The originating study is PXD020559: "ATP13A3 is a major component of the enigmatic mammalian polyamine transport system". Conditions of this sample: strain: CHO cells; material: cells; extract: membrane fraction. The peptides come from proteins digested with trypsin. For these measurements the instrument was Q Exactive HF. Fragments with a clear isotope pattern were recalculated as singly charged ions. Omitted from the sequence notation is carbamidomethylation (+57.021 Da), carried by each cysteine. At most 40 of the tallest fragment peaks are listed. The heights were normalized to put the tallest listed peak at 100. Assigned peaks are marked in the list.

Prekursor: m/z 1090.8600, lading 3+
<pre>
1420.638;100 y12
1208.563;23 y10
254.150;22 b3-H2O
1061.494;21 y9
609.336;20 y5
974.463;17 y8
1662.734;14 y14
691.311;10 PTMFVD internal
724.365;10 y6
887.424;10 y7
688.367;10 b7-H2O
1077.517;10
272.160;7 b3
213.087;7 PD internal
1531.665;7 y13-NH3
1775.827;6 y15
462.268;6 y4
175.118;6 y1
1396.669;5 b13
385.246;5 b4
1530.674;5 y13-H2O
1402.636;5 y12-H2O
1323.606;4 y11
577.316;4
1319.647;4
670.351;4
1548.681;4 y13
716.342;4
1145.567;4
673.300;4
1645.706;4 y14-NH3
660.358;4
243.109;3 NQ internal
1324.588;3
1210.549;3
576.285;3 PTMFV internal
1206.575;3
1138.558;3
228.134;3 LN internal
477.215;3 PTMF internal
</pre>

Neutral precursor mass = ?
Neutral mass = 3 × (m/z − 1.00728) = 3269.558 Da.

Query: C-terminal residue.
Arginine, i.e. R.

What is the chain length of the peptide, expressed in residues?
The peptide is 29 residues long.

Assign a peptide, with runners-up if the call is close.
GTLLYGTPTMFVDVLNQPDFSSYDFSSIR
Conf.: 99%